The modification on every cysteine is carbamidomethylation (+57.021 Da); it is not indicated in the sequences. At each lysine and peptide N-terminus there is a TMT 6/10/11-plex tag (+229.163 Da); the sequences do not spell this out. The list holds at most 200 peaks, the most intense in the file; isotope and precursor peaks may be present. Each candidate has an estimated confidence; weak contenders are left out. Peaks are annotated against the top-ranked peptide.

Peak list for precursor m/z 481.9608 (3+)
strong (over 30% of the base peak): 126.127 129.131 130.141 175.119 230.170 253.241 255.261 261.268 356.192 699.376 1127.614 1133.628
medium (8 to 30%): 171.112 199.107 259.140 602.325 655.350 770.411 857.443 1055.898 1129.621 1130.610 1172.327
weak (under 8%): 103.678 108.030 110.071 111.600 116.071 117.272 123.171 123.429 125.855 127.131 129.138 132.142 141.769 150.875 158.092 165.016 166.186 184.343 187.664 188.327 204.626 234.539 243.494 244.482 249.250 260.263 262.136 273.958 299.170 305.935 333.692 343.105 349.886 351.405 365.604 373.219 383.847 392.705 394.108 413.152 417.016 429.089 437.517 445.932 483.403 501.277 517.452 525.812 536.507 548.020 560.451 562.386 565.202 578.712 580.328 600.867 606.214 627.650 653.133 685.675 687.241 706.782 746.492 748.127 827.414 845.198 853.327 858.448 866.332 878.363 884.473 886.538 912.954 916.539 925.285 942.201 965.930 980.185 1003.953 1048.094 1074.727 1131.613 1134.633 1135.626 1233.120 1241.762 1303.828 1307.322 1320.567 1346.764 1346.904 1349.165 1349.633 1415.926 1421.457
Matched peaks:
y1	175.119
y3	373.219
y5	501.277
y6	602.325
y7	699.376
y8	770.411
y9	857.443
y1-17	158.092
y2-17	259.140
y3-17	356.192
tag ion	230.170
reporter	126.127
reporter	127.131
reporter	129.131
reporter	129.138
reporter	130.141
y9 isotope	858.448
Sequence: KSAPTGAPTR
Estimated confidence: 99%
Other possibilities: n/a
PTMs: only the fixed ones | Precursor error: -0.4 ppm | Explained intensity: 33% | Bonds covered: 7 of 9 | Taxon: Mytilus galloprovincialis | Observed mass: 1442.861 Da

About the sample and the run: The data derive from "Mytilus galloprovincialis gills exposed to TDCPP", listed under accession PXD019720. This one is from Mytilus galloprovincialis. Cleavage enzyme: trypsin. The experiment used LTQ Orbitrap Elite as its mass spectrometer.